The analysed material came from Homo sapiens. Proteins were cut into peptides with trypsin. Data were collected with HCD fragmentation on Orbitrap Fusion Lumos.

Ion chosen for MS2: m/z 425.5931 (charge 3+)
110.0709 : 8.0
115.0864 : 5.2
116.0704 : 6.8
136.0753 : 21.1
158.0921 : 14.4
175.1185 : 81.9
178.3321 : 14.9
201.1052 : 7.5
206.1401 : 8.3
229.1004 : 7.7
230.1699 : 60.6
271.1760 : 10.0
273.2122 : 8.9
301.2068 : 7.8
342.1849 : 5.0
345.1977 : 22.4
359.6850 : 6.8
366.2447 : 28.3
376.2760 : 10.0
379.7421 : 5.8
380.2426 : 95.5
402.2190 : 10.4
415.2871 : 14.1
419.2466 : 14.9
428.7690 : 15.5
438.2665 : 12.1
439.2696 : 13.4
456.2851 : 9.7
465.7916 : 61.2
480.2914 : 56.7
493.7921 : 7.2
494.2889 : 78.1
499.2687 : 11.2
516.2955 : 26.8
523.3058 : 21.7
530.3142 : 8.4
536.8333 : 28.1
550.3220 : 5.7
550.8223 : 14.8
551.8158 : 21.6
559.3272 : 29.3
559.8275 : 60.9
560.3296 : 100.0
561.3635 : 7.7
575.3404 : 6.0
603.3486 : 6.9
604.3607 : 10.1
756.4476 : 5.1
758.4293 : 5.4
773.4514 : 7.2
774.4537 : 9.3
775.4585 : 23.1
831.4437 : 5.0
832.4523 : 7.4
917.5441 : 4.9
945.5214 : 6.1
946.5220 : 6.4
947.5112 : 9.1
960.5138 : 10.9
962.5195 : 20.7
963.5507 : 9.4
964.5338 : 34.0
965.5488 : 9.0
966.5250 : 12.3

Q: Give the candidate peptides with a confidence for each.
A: [TMT6plex]-DGK[TMT6plex]PMLR (99%)

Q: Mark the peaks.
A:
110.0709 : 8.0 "none"
115.0864 : 5.2 "none"
116.0704 : 6.8 "none"
136.0753 : 21.1 "none"
158.0921 : 14.4 "y1-NH3"
175.1185 : 81.9 "y1"
178.3321 : 14.9 "none"
201.1052 : 7.5 "none"
206.1401 : 8.3 "none"
229.1004 : 7.7 "none"
230.1699 : 60.6 "intact tag"
271.1760 : 10.0 "y2-NH3"
273.2122 : 8.9 "none"
301.2068 : 7.8 "none"
342.1849 : 5.0 "internal-PML"
345.1977 : 22.4 "b1"
359.6850 : 6.8 "none"
366.2447 : 28.3 "none"
376.2760 : 10.0 "none"
379.7421 : 5.8 "none"
380.2426 : 95.5 "b3 2+"
402.2190 : 10.4 "b2"
415.2871 : 14.1 "none"
419.2466 : 14.9 "y3"
428.7690 : 15.5 "b4 2+"
438.2665 : 12.1 "none"
439.2696 : 13.4 "none"
456.2851 : 9.7 "none"
465.7916 : 61.2 "y6 2+"
480.2914 : 56.7 "none"
493.7921 : 7.2 "none"
494.2889 : 78.1 "b5 2+"
499.2687 : 11.2 "y4-NH3"
516.2955 : 26.8 "y4"
523.3058 : 21.7 "none"
530.3142 : 8.4 "none"
536.8333 : 28.1 "none"
550.3220 : 5.7 "none"
550.8223 : 14.8 "none"
551.8158 : 21.6 "none"
559.3272 : 29.3 "none"
559.8275 : 60.9 "none"
560.3296 : 100.0 "none"
561.3635 : 7.7 "none"
575.3404 : 6.0 "none"
603.3486 : 6.9 "none"
604.3607 : 10.1 "none"
756.4476 : 5.1 "none"
758.4293 : 5.4 "none"
773.4514 : 7.2 "none"
774.4537 : 9.3 "none"
775.4585 : 23.1 "none"
831.4437 : 5.0 "none"
832.4523 : 7.4 "none"
917.5441 : 4.9 "none"
945.5214 : 6.1 "none"
946.5220 : 6.4 "none"
947.5112 : 9.1 "none"
960.5138 : 10.9 "none"
962.5195 : 20.7 "none"
963.5507 : 9.4 "none"
964.5338 : 34.0 "none"
965.5488 : 9.0 "none"
966.5250 : 12.3 "none"

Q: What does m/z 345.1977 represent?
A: The peak at m/z 345.1977 comes from b1, that is, the first residue (D), charge 1+.

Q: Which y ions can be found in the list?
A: y1, y3, y4 and y6.